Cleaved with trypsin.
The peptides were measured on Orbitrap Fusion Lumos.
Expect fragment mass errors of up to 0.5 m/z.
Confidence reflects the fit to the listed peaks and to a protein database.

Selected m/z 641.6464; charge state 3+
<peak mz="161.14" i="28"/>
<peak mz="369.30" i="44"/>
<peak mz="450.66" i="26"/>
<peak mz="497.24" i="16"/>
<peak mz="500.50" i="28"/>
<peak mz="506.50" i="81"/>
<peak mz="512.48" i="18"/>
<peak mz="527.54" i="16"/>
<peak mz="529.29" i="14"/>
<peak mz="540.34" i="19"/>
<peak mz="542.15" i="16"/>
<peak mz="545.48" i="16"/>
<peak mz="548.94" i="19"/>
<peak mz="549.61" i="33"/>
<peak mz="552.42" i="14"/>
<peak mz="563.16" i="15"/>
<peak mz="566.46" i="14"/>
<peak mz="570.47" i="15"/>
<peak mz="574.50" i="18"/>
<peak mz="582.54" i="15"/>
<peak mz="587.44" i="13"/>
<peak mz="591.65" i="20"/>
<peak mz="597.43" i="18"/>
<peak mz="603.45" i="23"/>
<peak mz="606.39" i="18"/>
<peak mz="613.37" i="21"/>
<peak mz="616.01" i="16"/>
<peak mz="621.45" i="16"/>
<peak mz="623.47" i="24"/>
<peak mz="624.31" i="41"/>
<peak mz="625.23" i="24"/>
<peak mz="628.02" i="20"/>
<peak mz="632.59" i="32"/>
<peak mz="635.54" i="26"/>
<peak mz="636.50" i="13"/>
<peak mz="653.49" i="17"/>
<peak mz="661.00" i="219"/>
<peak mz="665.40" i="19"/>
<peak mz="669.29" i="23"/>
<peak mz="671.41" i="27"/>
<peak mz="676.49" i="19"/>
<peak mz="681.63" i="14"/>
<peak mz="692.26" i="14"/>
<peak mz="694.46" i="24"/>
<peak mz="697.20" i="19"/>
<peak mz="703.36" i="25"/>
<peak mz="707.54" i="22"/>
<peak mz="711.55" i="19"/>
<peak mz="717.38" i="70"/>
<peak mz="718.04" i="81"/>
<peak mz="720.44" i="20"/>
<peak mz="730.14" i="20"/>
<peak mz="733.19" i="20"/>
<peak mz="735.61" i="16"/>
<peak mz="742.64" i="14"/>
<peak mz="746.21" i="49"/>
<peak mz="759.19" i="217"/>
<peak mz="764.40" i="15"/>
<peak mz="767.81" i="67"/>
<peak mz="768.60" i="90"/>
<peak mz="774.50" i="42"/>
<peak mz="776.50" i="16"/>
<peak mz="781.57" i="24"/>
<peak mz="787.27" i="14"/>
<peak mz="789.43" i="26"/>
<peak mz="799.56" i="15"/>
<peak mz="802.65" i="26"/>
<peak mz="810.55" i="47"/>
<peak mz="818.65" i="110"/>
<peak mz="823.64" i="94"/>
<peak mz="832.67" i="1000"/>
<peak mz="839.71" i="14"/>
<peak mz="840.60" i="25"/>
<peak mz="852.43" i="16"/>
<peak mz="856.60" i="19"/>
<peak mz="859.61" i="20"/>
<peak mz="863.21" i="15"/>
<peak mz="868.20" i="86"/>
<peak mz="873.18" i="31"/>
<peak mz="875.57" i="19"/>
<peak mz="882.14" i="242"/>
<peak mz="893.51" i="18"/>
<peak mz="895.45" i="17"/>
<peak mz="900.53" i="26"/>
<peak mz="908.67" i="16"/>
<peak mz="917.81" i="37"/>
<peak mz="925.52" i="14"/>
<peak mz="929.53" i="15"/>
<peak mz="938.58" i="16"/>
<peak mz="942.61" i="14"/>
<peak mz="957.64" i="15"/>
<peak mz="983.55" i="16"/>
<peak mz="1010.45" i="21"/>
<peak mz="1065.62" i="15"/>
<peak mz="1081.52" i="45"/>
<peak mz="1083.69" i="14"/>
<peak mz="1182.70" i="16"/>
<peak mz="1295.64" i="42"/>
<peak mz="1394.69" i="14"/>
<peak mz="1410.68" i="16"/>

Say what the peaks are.
161.14 -> y(2) +AA | 369.30 -> b(3) +RPD | 900.53 -> b(7) | 450.66 -> b(7)++ | 661.00 -> b(11)++ | 717.38 -> b(12)++ +L | 767.81 -> b(13)++ +T | 832.67 -> b(14)++ +E | 882.14 -> b(15)++ +V | 917.81 -> b(16)++ +A | 671.41 -> b(5)-NH3 | 759.19 -> b(13)-H2O++ | 506.50 -> b(13)-H2O+++ | 823.64 -> b(14)-H2O++

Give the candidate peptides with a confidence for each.
RPDYRPDTFGDLTEVAA
Confidence in the match: very high

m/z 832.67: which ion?
At m/z 832.67: b(14)++, corresponding to the first 14 residues (RPDYRPDTFGDLTE), charge 2+.

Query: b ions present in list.
b3, b7, b11, b12, b13, b14, b15 and b16.

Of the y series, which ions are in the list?
y2.